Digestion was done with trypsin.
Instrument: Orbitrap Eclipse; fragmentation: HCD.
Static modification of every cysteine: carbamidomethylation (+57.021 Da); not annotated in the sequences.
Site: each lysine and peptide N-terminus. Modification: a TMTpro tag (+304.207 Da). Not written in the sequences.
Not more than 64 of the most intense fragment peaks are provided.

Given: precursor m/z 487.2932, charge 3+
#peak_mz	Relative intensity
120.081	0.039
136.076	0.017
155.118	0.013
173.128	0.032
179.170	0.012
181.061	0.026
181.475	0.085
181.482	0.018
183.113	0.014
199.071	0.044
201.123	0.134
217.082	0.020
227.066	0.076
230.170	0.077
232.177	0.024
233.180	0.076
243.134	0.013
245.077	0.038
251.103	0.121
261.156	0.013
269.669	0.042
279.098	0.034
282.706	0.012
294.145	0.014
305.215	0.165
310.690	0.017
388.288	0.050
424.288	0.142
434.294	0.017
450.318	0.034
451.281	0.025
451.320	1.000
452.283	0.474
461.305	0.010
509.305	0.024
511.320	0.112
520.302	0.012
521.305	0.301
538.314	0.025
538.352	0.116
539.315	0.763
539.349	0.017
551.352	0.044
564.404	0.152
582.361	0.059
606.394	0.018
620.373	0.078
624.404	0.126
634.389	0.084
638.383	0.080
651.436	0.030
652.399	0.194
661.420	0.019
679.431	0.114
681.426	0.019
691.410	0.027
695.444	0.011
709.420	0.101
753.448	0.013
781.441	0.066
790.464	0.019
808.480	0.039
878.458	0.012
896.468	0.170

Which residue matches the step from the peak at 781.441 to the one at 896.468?
Measured gap 115.027 versus residue mass 115.027: a match to aspartate (D).

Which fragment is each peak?
451.320 is y1 +K | 564.404 is y2 +L | 282.706 is y2^2 | 679.431 is y3 +D | 808.480 is y4 +E | 452.283 is b1 +F | 539.315 is b2 +S | 652.399 is b3 +I | 781.441 is b4 +E | 896.468 is b5 +D | 434.294 is y1-17 | 661.420 is y3-18 | 790.464 is y4-18 | 521.305 is b2-18 | 634.389 is b3-18 | 878.458 is b5-18 | 424.288 is a1 | 511.320 is a2 | 624.404 is a3 | 753.448 is a4 | 173.128 is int SI-28 | 183.113 is int SI-18 | 201.123 is int SI | 217.082 is int ED-28 | 227.066 is int ED-18 | 243.134 is int IE | 245.077 is int ED | 120.081 is Imm-F | 305.215 is cleaved tag

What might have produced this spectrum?
1. FSIEDLK - 98%

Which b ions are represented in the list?
b1, b2, b3, b4 and b5.

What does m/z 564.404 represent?
At m/z 564.404: y2, corresponding to the last 2 residues (LK), charge 1+.